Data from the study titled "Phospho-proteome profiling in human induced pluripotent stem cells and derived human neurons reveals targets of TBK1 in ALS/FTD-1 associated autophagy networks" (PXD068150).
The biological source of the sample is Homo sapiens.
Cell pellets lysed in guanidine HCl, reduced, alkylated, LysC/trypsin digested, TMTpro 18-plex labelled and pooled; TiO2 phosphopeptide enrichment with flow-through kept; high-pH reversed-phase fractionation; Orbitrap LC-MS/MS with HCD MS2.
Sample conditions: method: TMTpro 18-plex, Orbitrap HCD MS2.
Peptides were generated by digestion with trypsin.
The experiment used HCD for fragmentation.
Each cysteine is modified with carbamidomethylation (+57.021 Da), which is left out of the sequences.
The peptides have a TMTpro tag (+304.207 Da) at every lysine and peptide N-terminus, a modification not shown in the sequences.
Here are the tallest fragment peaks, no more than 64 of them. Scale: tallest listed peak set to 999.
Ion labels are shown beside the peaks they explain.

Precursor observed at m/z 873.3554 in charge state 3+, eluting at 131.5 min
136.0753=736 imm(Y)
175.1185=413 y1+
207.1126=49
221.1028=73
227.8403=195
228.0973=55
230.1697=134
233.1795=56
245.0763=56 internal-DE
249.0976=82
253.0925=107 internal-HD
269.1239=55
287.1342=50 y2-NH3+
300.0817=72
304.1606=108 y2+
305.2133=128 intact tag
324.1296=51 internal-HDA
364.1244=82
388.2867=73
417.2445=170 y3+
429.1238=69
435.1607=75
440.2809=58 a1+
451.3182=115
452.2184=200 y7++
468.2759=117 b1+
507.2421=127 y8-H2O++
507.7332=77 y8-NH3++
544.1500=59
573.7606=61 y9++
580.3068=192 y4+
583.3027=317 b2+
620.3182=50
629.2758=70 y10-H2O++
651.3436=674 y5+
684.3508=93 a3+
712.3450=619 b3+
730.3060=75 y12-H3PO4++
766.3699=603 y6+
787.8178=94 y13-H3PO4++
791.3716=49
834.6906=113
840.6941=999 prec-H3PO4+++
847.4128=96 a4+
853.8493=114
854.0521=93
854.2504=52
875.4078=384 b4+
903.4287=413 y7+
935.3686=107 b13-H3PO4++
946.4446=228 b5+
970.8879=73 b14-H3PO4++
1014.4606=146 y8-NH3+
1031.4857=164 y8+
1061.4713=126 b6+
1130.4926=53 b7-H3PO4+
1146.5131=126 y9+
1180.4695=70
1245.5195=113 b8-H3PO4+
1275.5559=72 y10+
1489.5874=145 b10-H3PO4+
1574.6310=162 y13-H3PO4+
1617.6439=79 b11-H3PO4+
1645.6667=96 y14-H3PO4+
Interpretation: YDEYADS[Phospho]DEDQHDAYLER (99%)
Bond coverage: 16 of 17
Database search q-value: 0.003
Organism: Homo sapiens
Measured neutral mass: 2617.044 Da
Specificity: one end was not made by the enzyme